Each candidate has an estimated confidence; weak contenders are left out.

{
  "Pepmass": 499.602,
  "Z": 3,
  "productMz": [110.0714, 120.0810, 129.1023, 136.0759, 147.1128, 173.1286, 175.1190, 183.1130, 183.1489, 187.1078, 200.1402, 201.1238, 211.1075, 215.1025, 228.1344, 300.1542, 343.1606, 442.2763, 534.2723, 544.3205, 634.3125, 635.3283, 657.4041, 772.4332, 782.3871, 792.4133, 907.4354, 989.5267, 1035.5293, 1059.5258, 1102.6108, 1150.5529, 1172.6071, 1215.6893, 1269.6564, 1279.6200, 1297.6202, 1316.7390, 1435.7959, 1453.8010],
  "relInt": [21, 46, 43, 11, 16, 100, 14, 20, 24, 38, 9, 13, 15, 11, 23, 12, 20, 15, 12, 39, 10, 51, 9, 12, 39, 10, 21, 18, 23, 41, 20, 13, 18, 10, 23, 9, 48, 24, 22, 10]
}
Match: LNPLSTSHGLQMAK - 0.90
Modifications: none; Molecular formula: C64H109N19O20S; Calculated mass: 1495.7817 Da; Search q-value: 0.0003; Source protein: Ras-related C3 botulinum toxin substrate 1 (NEMVEDRAFT_v1g172175, A7SMN7); Residues: 134-147; Precursor neutral mass: 1495.784 Da; Residues whose order the peaks leave open: L1-N2, S5-A13
Peak assignments: y(12)^2 635.3283; y(1)-H2O 129.1023; y(10) 1059.5258; b(2) 228.1344; y(12) 1269.6564; immonium H 110.0714; y(11) 1172.6071; y(1) 147.1128; b(2)-NH3 211.1075; y(2)-NH3 201.1238; a(2) 200.1402

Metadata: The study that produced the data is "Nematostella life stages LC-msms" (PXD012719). Biological source: Nematostella vectensis. Digestion enzyme: trypsin. Analysis was carried out on Q Exactive. Fragment peaks have been charge-reduced to 1+ wherever their charge could be determined.